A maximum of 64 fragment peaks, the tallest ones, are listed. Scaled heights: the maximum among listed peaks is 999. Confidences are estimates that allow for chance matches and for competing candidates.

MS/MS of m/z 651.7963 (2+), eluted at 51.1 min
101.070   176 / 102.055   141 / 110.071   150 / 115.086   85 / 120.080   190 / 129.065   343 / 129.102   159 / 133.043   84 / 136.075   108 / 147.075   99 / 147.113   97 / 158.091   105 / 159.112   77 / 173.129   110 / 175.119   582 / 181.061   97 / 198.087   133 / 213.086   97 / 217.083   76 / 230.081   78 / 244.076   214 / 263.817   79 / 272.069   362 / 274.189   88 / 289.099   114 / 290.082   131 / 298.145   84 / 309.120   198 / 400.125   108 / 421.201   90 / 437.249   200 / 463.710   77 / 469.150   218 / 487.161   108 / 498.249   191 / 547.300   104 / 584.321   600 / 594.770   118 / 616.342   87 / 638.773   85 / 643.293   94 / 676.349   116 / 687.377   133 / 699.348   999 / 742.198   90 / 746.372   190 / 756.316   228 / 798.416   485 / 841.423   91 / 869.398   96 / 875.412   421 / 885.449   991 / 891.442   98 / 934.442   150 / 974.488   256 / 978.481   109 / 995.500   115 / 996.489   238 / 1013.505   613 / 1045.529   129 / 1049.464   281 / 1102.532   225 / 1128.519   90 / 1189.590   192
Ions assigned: 175.119 y1+; 274.189 y2+; 437.249 y3+; 584.321 y4+; 699.348 y5+; 798.416 y6+; 885.449 y7+; 1013.505 y8+; 290.082 b2+; 158.091 y1-NH3+; 995.500 y8-H2O+; 996.489 y8-NH3+; 498.249 y8-H2O++; 272.069 b2-H2O+; 400.125 b3-H2O+; 487.161 b4-H2O+; 102.055 a1+; 289.099 int. C(+57.02)Q; 101.070 imm(Q); 120.080 imm(F); 133.043 imm(C(cam)); 136.075 imm(Y)
Interpretation: EC(+57.02)QSVDFYVR, confident
Modifications: carbamidomethylation on C2
Precursor mass error: +5.4 ppm
Intensity explained: 53%
Organism: Toxoplasma gondii

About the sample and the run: The sample analysed here came from Toxoplasma gondii ME49. Recorded for this sample: strain: ME49; extract: in-gel tryptic digest. Proteins were proteolysed with trypsin. For these measurements the instrument was Orbitrap Eclipse.